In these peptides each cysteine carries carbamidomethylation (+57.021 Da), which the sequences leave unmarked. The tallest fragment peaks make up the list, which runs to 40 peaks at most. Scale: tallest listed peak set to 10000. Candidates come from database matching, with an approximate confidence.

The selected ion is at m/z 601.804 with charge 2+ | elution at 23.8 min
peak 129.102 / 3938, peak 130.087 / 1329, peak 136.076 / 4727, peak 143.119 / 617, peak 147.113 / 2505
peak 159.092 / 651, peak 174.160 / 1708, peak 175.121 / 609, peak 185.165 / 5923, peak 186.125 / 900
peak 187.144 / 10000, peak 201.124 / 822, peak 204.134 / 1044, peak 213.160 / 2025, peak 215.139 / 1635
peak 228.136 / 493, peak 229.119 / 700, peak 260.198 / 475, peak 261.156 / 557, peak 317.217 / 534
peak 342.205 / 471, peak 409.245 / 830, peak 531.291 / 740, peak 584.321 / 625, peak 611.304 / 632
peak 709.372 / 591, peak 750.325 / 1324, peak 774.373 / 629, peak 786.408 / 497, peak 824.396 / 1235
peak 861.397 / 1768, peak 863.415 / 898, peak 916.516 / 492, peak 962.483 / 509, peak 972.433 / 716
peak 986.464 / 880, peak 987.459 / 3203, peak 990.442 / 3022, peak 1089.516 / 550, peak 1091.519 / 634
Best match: LVESYSDYVK
Estimated confidence: confident, 99%
Explained intensity: 50% | Cleavages seen: 7 of 9 | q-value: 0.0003 | Neutral mass: 1201.593 Da
Identified fragments: 129.102 y1-H2O+; 130.087 y1-NH3+; 136.076 Imm-Y; 147.113 y1+; 185.165 a2+; 201.124 internal-VE-CO; 213.160 b2+; 229.119 internal-VE; 342.205 b3+; 409.245 y3+; 611.304 y5+; 774.373 y6+; 861.397 y7+; 972.433 y8-H2O+; 990.442 y8+; 1089.516 y9+

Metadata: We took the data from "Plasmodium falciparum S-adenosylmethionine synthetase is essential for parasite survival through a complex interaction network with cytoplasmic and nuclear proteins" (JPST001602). Sample details: organism: Plasmodium falciparum; strain: NF54; extract: streptavidin pull-down of biotinylated proteins; method: nanoLC-MS/MS Orbitrap Exploris 480 DDA positive mode. Digest: trypsin. Fragmented using HCD.